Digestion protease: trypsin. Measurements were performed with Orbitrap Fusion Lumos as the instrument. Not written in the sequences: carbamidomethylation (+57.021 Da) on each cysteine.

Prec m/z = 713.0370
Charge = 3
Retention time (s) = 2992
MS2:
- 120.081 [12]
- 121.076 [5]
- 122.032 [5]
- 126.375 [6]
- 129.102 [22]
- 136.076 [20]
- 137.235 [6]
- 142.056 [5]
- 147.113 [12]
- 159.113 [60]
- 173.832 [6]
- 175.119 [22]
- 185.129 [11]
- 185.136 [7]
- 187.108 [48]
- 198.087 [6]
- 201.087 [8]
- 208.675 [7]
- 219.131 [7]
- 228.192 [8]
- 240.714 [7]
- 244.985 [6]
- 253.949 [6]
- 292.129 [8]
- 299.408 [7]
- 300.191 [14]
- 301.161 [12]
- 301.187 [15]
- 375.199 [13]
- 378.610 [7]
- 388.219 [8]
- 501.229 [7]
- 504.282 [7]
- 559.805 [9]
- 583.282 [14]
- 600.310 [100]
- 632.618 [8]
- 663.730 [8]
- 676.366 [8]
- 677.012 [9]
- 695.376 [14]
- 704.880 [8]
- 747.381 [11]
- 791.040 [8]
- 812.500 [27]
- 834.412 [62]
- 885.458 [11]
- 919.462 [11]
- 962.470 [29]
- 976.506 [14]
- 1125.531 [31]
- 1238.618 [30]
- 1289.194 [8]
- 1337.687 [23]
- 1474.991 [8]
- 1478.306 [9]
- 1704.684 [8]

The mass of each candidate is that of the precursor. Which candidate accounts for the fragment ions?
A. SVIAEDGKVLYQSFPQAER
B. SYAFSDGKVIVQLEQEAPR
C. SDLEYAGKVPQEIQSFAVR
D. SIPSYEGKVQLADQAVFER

SVIAEDGKVLYQSFPQAER, listed as A. In terms of matched b and y ions, the counts are 12 for A, 3 for B, 1 for C and 2 for D.

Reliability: secure, 99%
Peak assignments: 120.08 = Imm-F; 136.08 = Imm-Y; 159.11 = a2+; 175.12 = y1+; 185.13 = internal IA; 187.11 = b2+; 201.09 = internal AE; 292.13 = internal YQ; 300.19 = b3+; 375.20 = y3+; 504.28 = internal VLYQ; 583.28 = y5-NH3+; 600.31 = y5+; 747.38 = y6+; 834.41 = y7+; 919.46 = y16++; 962.47 = y8+; 1125.53 = y9+; 1238.62 = y10+; 1337.69 = y11+